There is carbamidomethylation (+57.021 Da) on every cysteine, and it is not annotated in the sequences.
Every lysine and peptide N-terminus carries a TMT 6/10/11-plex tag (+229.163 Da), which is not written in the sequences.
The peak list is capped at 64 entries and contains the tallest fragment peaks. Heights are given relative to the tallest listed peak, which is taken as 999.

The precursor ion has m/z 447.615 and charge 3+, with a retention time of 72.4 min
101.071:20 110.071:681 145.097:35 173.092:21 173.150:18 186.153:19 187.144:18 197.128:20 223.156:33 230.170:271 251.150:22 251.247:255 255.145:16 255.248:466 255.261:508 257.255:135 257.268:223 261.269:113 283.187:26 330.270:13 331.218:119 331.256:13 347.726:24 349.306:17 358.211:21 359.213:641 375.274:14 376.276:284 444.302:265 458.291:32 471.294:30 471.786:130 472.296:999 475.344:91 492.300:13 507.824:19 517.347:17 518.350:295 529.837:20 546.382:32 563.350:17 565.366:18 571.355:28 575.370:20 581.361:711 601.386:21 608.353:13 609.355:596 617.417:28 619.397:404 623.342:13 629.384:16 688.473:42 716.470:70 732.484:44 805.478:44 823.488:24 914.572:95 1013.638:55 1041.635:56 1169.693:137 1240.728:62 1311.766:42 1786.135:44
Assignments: 376.276 = y1 +K, 518.350 = y3 +AA, 619.397 = y4 +T, 732.484 = y5 +I, 359.213 = b1 +E, 472.296 = b2 +L, 609.355 = b3 +H, 823.488 = b5 +IT, 601.386 = y4-H2O, 805.478 = b5-H2O, 331.218 = a1, 444.302 = a2, 581.361 = a3, 145.097 = int TA-CO, 173.092 = int TA, 223.156 = int LH-CO, 251.150 = int LH, 110.071 = imm H, 230.170 = cleaved tag
Candidates, best first:
1. ELHITAAK 0.99
PTMs: only the fixed ones
Elemental formula: C55[13C]8H107N13[15N]2O16
Matched intensity: 64%
Cleavages seen: 6 of 7
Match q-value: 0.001
Organism: Cyprinodon variegatus

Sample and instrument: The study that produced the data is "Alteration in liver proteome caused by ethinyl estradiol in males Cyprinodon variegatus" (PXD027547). Source species: Cyprinodon variegatus. Sample conditions: run type: fraction series; material: liver; sex: male; TMT mix: 5 ethinyl estradiol 100 ng/L pools and 5 solvent control (DMSO) pools; time: 7 days exposure. Cleaved with trypsin. The instrument used was LTQ Orbitrap Elite.